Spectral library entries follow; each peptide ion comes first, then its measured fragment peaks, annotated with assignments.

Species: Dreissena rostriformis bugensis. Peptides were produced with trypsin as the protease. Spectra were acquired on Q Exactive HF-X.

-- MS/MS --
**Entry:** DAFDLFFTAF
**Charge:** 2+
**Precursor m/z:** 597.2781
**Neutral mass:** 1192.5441
peak;MZ;norm. int.;assignment
1;120.081;1.00;F immonium
2;131.047;0.02;
3;133.086;0.03;
4;141.066;0.03;
5;145.097;0.08;TA-CO internal
6;159.076;0.29;a(2)+
7;164.546;0.02;
8;166.086;0.83;y(1)+
9;173.093;0.13;TA internal
10;184.073;0.03;
11;187.071;0.20;b(2)+
12;191.118;0.06;
13;201.123;0.03;DL-CO internal
14;210.025;0.03;
15;214.834;0.02;
16;221.129;0.06;FT-CO internal
17;227.476;0.02;
18;229.119;0.08;DL internal
19;231.113;0.10;FT-H2O internal
20;233.164;0.04;LF-CO internal
21;237.123;0.25;y(2)+
22;249.123;0.07;FT internal
23;255.134;0.02;
24;261.160;0.06;LF internal
25;263.103;0.11;FD internal
26;267.149;0.04;FF-CO internal
27;288.132;0.03;
28;289.119;0.04;
29;295.143;0.05;FF internal
30;300.156;0.02;
31;302.149;0.07;
32;331.165;0.04;
33;334.139;0.14;b(3)+
34;338.168;0.02;y(3)+
35;341.144;0.03;
36;344.144;0.02;
37;376.188;0.14;FDL internal
38;378.180;0.08;FFT-H2O internal
39;396.189;0.04;FFT internal
40;402.200;0.04;
41;410.170;0.03;
42;410.493;0.03;
43;410.549;0.03;
44;415.180;0.03;
45;417.176;0.03;
46;431.155;0.03;b(4)-H2O+
47;447.222;0.05;AFDL internal
48;449.165;0.18;b(4)+
49;449.223;0.02;
50;459.223;0.02;
51;467.228;0.04;y(4)-H2O+
52;478.230;0.02;
53;517.233;0.02;
54;523.256;0.04;FDLF internal
55;534.251;0.04;a(5)+
56;551.215;0.06;
57;552.208;0.02;
58;562.250;0.10;b(5)+
59;606.287;0.03;
60;664.295;0.02;
61;677.325;0.03;
62;681.318;0.03;a(6)+
63;709.322;0.04;b(6)+
64;754.636;0.02;
Estimated probability: 99%

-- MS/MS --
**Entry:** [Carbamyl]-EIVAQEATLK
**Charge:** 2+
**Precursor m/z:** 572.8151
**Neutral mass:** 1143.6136
peak;MZ;norm. int.;assignment
1;101.071;0.14;Q immonium
2;102.055;0.25;E immonium
3;104.054;0.12;
4;110.072;0.37;
5;120.081;0.95;
6;129.102;0.62;y(1)-H2O+
7;130.086;0.24;y(1)-NH3+
8;133.043;0.28;
9;136.076;0.55;
10;141.102;0.18;
11;143.118;0.16;
12;145.061;0.19;a(1)+
13;147.113;0.48;y(1)+
14;159.091;0.11;
15;161.038;0.10;
16;169.098;0.12;
17;169.134;0.13;
18;171.113;0.14;
19;173.056;0.90;b(1)+
20;173.128;0.14;
21;175.119;0.37;
22;185.165;0.43;
23;187.144;0.10;
24;191.118;0.18;
25;197.129;0.13;
26;199.181;0.57;
27;201.124;0.19;
28;208.046;0.29;
29;210.025;0.63;
30;213.159;0.10;
31;215.084;0.12;
32;215.139;0.16;
33;217.134;0.11;
34;219.112;0.14;
35;225.098;0.10;
36;227.175;0.14;
37;228.134;0.10;
38;229.118;0.12;
39;232.112;1.00;
40;234.106;0.10;
41;258.145;0.14;a(2)+
42;260.105;0.19;
43;274.122;0.11;
44;286.141;0.50;b(2)+
45;310.177;0.13;
46;332.194;0.11;
47;361.243;0.10;y(3)+
48;385.210;0.13;b(3)+
49;395.230;0.11;
50;432.280;0.09;y(4)+
51;475.219;0.13;
52;561.324;0.17;y(5)+
53;645.387;0.15;
54;689.377;0.17;y(6)+
55;695.351;0.14;
56;758.473;0.11;
57;760.422;0.54;y(7)+
58;795.422;0.16;
59;796.436;0.14;
60;859.491;0.31;y(8)+
61;860.482;0.15;
62;918.507;0.32;
63;934.538;0.11;
64;1004.510;0.10;
Estimated probability: 90%

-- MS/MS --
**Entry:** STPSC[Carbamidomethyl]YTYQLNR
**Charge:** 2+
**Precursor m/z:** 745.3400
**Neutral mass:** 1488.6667
peak;MZ;norm. int.;assignment
1;101.071;0.12;Q immonium
2;116.071;0.11;
3;120.081;0.19;
4;129.102;0.32;
5;133.043;0.09;C(cam) immonium
6;136.076;0.32;Y immonium
7;138.055;0.07;
8;143.081;0.11;
9;157.097;0.14;
10;161.092;0.13;a(2)+
11;175.119;0.27;y(1)+
12;185.093;0.18;
13;189.087;0.08;b(2)+
14;205.097;0.16;
15;216.098;0.11;
16;226.082;0.13;
17;239.150;0.08;
18;240.135;0.16;
19;244.165;0.08;
20;289.161;0.10;y(2)+
21;291.146;0.10;
22;292.127;0.10;
23;301.114;0.09;
24;303.178;0.10;
25;309.156;0.13;
26;327.112;0.20;PSC[Carbamidomethyl]-H2O internal
27;345.122;0.13;PSC[Carbamidomethyl] internal
28;400.161;0.08;
29;401.146;0.13;
30;402.179;0.08;
31;402.246;0.09;y(3)+
32;416.265;0.10;
33;418.172;0.08;
34;420.196;0.12;
35;484.199;0.08;
36;502.212;0.24;
37;507.243;0.11;
38;529.346;0.11;
39;530.304;0.11;y(4)+
40;536.311;0.13;
41;548.283;0.08;
42;591.337;0.07;
43;600.384;0.21;
44;629.333;0.10;
45;647.352;0.13;
46;651.302;0.34;y(10)++
47;672.366;0.13;
48;693.366;0.27;y(5)+
49;728.366;0.08;
50;729.425;0.35;
51;734.367;0.13;
52;736.899;0.13;
53;737.388;0.17;
54;794.415;0.43;y(6)+
55;844.452;0.87;
56;845.430;0.09;
57;863.414;0.13;
58;943.520;1.00;
59;957.478;0.41;y(7)+
60;1026.478;0.18;
61;1071.616;0.43;
62;1117.514;0.35;y(8)+
63;1204.537;0.44;y(9)+
64;1301.597;0.25;y(10)+
Estimated probability: 99%